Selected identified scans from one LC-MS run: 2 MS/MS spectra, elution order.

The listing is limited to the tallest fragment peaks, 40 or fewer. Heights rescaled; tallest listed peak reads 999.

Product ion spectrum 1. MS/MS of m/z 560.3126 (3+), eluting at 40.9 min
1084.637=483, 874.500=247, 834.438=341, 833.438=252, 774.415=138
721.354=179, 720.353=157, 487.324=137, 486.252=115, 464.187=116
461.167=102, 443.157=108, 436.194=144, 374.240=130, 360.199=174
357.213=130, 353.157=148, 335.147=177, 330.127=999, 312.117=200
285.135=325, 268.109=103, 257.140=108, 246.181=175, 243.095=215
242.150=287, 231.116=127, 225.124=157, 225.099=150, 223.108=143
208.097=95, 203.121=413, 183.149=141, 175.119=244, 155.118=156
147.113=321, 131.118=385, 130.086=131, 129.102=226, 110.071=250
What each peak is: 110.071 is imm. H | 129.102 is y1-H2O | 130.086 is y1-NH3 | 147.113 is y1 | 225.124 is b2-NH3 | 242.150 is b2 | 246.181 is y2 | 335.147 is internal-QSH-H2O | 353.157 is internal-QSH | 357.213 is y3-NH3 | 374.240 is y3 | 487.324 is y4 | 774.415 is y14-NH3++ | 874.500 is y8 | 1084.637 is y10
Top hit: LQQSHPLSATQIQVK isolated at M+1 90%
Mods: none | Matched intensity: 36% | From protein: Spectrin alpha chain, non-erythrocytic 1 (SPTAN1, Q13813) | Neutral mass: 1677.916 Da (M+1 peak)

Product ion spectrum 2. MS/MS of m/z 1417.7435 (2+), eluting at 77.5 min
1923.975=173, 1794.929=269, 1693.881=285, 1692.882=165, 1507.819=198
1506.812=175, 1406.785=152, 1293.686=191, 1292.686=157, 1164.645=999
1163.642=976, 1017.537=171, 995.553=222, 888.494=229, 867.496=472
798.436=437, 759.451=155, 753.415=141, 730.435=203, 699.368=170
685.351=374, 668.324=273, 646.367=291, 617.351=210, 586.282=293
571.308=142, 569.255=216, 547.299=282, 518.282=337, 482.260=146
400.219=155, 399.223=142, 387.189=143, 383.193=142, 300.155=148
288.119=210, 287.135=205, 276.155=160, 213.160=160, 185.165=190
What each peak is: 185.165 is a2 | 213.160 is b2 | 276.155 is y2 | 287.135 is internal-TAN | 288.119 is internal-GET | 300.155 is internal-LGE | 387.189 is y3-H2O | 399.223 is b4 | 400.219 is internal-TANI | 482.260 is b5-H2O | 518.282 is y4 | 547.299 is internal-PAGAHL | 571.308 is b6 | 617.351 is y5 | 668.324 is b7-NH3 | 685.351 is b7 | 730.435 is y6 | 798.436 is b8 | 867.496 is y7 | 995.553 is y9 | 1163.642 is y11 | 1164.645 is y11 iso1 | 1292.686 is y12 | 1293.686 is y12 iso1 | 1506.812 is y14 | 1507.819 is y14 iso1 | 1692.882 is y16 | 1693.881 is y16 iso1
Top hit: VLGETANILETGETLEPAGAHLVLEEK isolated at M+1 90%
Mods: none | Matched intensity: 76% | From protein: A-kinase anchor protein 12 (AKAP12, Q02952) | Neutral mass: 2833.472 Da (M+1 peak)

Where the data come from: Organism: Homo sapiens. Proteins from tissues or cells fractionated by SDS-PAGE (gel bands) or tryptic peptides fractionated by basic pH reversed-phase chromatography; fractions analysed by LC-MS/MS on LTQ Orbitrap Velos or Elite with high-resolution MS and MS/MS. Conditions of this sample: clinical group: histologically normal; time: adult; material: frontal cortex; extract: basic reversed-phase peptide fractionation; method: basic reversed-phase fractionation, LTQ Orbitrap Elite; fraction: 10. Protease used: trypsin. Acquired with HCD fragmentation.